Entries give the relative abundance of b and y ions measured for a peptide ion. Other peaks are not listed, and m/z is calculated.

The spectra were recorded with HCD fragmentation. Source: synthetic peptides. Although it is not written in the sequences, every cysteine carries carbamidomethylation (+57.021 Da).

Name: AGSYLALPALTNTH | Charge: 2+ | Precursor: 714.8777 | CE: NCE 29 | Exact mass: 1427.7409
m/e	intensity	ion
129.066	1	b_2
156.077	8	y_1
216.098	7	b_3
257.124	4	y_2
371.167	8	y_3
377.198	3	y_7^2+
379.161	9	b_4
433.740	1	y_8^2+
472.215	12	y_4
492.245	10	b_5
563.282	17	b_6
585.299	8	y_5
656.336	4	y_6
676.366	6	b_7
753.389	100	y_7
773.419	1	b_8
844.456	1	b_9
866.473	25	y_8
937.510	29	y_9
1050.594	12	y_10
1213.658	1	y_11

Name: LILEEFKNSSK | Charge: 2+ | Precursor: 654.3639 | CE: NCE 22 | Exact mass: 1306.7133
m/e	intensity	ion
147.113	5	y_1
227.175	42	b_2
234.145	4	y_2
321.177	3	y_3
340.259	10	b_3
420.217	3	y_7^2+
435.220	9	y_4
469.302	9	b_4
484.738	4	y_8^2+
541.280	100	y_9^2+
563.315	6	y_5
597.822	20	y_10^2+
598.345	12	b_5
710.383	14	y_6
745.413	4	b_6
839.426	19	y_7
873.508	4	b_7
968.468	24	y_8
987.551	4	b_8
1074.583	4	b_9
1081.552	53	y_9
1161.615	4	b_10

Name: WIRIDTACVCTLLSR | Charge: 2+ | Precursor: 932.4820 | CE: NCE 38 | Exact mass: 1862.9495
m/e	intensity	ion
175.119	100	y_1
456.272	35	b_3
684.383	81	b_5
782.900	31	y_13^2+
839.442	25	y_14^2+
1016.498	28	b_8
1079.534	25	y_9
1115.567	21	b_9
1180.581	70	y_10
1295.608	48	y_11
1408.692	51	y_12

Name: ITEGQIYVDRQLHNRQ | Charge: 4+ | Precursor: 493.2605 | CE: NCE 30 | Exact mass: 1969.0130
m/e	intensity	ion
147.076	5	y_1
215.139	14	b_2
277.643	3	y_4^2+
303.178	1	y_2
317.846	1	y_7^3+
334.185	1	y_5^2+
344.182	1	b_3
389.211	1	y_9^3+
401.203	1	b_4
417.220	5	y_3
443.565	6	y_10^3+
476.265	18	y_7^2+
481.260	3	y_11^3+
518.607	7	b_13^3+
523.946	1	y_12^3+
529.262	4	b_5
533.779	15	y_8^2+
542.953	8	y_13^3+
554.279	7	y_4
583.313	39	y_9^2+
585.968	7	y_14^3+
588.306	1	b_10^2+
619.650	12	y_15^3+
642.346	1	b_6
664.845	100	y_10^2+
667.363	2	y_5
721.387	55	y_11^2+
777.407	4	b_13^2+
785.416	11	y_12^2+
795.422	1	y_6
805.409	10	b_7
813.927	75	y_13^2+
878.448	7	y_14^2+

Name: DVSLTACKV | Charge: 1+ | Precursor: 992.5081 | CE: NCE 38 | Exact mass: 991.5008
m/e	intensity	ion
215.103	89	b_2
246.181	63	y_2
302.135	100	b_3
406.212	43	y_3
477.249	16	y_4
516.266	15	b_5

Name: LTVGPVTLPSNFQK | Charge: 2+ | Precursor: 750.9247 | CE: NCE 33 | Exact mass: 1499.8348
m/e	intensity	ion
147.113	3	y_1
215.139	25	b_2
275.171	4	y_2
314.207	1	b_3
371.229	6	b_4
422.240	4	y_3
468.282	6	b_5
536.283	4	y_4
565.814	12	y_10^2+
567.350	3	b_6
594.325	4	y_11^2+
623.315	3	y_5
643.859	2	y_12^2+
668.398	1	b_7
694.383	1	y_13^2+
720.367	100	y_6
781.482	1	b_8
833.452	21	y_7
934.499	38	y_8
1033.568	6	y_9
1079.609	1	b_11
1130.620	22	y_10
1187.642	27	y_11
1286.710	5	y_12
1387.758	1	y_13

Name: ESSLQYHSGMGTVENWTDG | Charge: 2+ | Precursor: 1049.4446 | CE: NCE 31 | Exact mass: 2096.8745
m/e	intensity	ion
191.066	31	y_2
217.082	100	b_2
292.114	67	y_3
304.114	42	b_3
417.198	14	b_4
478.193	55	y_4
545.257	18	b_5
592.236	10	y_5
639.775	22	b_12^2+
689.309	16	b_13^2+
708.320	23	b_6
753.830	15	b_14^2+
810.852	8	b_15^2+
845.379	82	b_7
903.891	24	b_16^2+
932.411	68	b_8
989.432	41	b_9
1120.473	73	b_10
1177.494	30	b_11
1278.542	58	b_12
1377.610	66	b_13
1390.569	16	y_13
1506.653	66	b_14
1553.633	10	y_14
1620.696	99	b_15
1806.775	15	b_16

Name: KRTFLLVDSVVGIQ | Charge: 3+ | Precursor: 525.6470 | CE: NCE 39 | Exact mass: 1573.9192
m/e	intensity	ion
147.076	100	y_1
260.160	5	y_2
380.247	3	b_6^2+
429.782	5	b_7^2+
487.295	8	b_8^2+
530.811	10	b_9^2+
580.345	4	b_10^2+
646.404	6	b_5
658.390	1	b_12^2+
759.488	8	b_6
858.556	5	b_7
973.583	5	b_8
1042.614	7	y_10
1060.615	7	b_9
1159.683	5	b_10
1315.773	5	b_12

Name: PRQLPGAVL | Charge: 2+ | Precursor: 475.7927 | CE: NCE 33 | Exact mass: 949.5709
m/e	intensity	ion
132.102	14	y_1
231.170	11	y_2
248.156	1	b_4^2+
254.161	3	b_2
296.682	1	b_5^2+
325.193	12	b_6^2+
360.711	25	b_7^2+
382.220	3	b_3
410.245	1	b_8^2+
456.282	3	y_5
495.304	13	b_4
592.357	1	b_5
649.378	21	b_6
720.415	100	b_7
819.484	17	b_8
853.525	1	y_8

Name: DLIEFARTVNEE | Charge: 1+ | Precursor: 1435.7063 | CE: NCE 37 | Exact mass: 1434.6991
m/e	intensity	ion
229.118	100	b_2
342.202	73	b_3
471.245	54	b_4
618.313	14	b_5
689.350	12	b_6
747.363	5	y_6
818.400	5	y_7
845.452	19	b_7
965.469	36	y_8
1159.611	7	b_10
1320.679	43	y_11